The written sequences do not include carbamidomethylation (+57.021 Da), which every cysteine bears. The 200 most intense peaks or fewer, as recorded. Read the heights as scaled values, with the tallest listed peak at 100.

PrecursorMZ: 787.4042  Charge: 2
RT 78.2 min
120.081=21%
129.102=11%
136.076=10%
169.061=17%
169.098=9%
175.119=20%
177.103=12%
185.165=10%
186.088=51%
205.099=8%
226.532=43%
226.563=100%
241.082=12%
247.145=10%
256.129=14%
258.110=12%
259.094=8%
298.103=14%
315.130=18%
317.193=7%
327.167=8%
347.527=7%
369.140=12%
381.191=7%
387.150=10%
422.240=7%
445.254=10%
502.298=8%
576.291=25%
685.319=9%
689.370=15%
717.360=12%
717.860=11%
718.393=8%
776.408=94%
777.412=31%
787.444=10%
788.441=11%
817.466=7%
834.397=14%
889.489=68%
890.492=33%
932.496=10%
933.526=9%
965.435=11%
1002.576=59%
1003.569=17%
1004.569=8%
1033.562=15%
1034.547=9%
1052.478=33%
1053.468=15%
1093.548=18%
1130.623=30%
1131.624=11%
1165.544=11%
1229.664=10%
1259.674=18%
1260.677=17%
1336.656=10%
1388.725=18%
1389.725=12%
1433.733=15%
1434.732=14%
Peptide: GQEEQLISLMQAAR 0.99
PTMs: none | Monoisotopic mass: 1572.7930 Da | Precursor mass error: +0.5 ppm | Backbone bonds with an ion: 11 of 13 | Source protein: DUF1680-domain-containing protein (FOMPIDRAFT_1063456, S8DJ47) | Residues: 230-243 | Observed mass: 1572.794 Da
Ion assignments:
b2-NH3 169.061
y1 175.119
b2 186.088
EE-H2O internal 241.082
QE internal 258.110
EE internal 259.094
b3-NH3 298.103
b3 315.130
y3 317.193
QEE-H2O internal 369.140
QEE internal 387.150
y4 445.254
y5 576.291
b6 685.319
y6 689.370
y7 776.408
y7 13C 777.412
y8 889.489
y8 13C 890.492
y9 1002.576
y10 1130.623
y10 13C 1131.624
y11 1259.674
y11 13C 1260.677
y12 1388.725
y12 13C 1389.725

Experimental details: Species of origin: Fomitopsis pinicola. enzyme=trypsin. The instrument in this experiment was Orbitrap Exploris 480.